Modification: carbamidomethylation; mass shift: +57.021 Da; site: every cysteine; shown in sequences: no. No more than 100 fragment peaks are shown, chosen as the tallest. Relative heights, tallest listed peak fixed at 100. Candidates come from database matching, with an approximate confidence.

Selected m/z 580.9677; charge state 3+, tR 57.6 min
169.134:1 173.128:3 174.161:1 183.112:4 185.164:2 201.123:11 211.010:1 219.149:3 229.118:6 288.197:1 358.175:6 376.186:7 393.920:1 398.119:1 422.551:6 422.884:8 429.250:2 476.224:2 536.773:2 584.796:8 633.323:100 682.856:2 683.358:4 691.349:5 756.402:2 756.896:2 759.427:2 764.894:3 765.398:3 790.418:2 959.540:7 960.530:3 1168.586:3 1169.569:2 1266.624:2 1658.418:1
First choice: no peptide assigned
Neutral mass: 1739.881 Da

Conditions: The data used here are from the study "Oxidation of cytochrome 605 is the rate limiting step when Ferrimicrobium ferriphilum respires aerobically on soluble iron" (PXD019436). The specimen is from Ferrimicrobium acidiphilum DSM 19497. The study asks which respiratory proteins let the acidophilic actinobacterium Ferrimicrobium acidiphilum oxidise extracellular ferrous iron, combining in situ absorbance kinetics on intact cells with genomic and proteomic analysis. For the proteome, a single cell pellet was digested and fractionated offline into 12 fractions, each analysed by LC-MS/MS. The sample: strain: DSM 19497; material: cells. The protease here was trypsin. The instrument in this experiment was Orbitrap Fusion; ions were fragmented by HCD.